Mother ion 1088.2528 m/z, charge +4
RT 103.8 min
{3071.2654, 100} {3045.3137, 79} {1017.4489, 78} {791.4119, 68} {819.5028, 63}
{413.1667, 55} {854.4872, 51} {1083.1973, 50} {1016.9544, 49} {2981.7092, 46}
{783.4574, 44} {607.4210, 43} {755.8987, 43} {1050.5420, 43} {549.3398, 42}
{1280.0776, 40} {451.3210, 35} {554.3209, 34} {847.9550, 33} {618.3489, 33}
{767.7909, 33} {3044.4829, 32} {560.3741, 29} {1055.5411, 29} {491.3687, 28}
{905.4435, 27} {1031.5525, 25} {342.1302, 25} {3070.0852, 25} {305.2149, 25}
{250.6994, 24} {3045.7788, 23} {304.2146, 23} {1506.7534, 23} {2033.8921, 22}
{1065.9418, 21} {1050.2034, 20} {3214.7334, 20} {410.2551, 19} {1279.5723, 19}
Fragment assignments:
mz,ion
304.2146,y2^2
305.2149,cleaved tag
342.1302,internal-PED
410.2551,y4^2
413.1667,internal-PEDA
549.3398,b2
554.3209,b8^2
607.4210,y2
618.3489,b9^2
755.8987,b11^2
783.4574,b4
791.4119,b12^2
819.5028,y4
847.9550,b13^2
854.4872,b5
1016.9544,y15-H3PO4^2
1017.4489,y15-H3PO4^2+i
1065.9418,y15^2
1279.5723,y20-H3PO4^2
1280.0776,y20-H3PO4^2+i
Peptide call: (+304.21)-MLPHAPGVQM(+15.99)QAIPEDAIPEES(+79.97)GDEDEEDPDK(+304.21)R
P(correct): 90%
Close rivals: none
Modifications: a TMTpro tag on the N-terminus, oxidation on M10, phosphorylation on S22 and a TMTpro tag on K32 | Chemical formula: C168[13C]14H288N43[15N]4O69PS2 | Calculated mass: 4349.0002 Da | Error: -4.2 ppm | Share of listed intensity explained: 53% | Backbone bonds with an ion: 11 of 32 | Neutral mass: 4348.982 Da | Stretches of unproven order: M1-L2, P3-H4, P6-V8, M10-Q11, P14-I18, P19-D29, P30-D31, K32-R33

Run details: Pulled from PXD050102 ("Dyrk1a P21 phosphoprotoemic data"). Organism of origin: Mus musculus. Conditions of this sample: material: whole brain; time: postnatal day 21; extract: phosphopeptide immunoaffinity enrichment. For digestion, trypsin was used. The peptide ions were fragmented by HCD; the mass spectrometer was Orbitrap Fusion.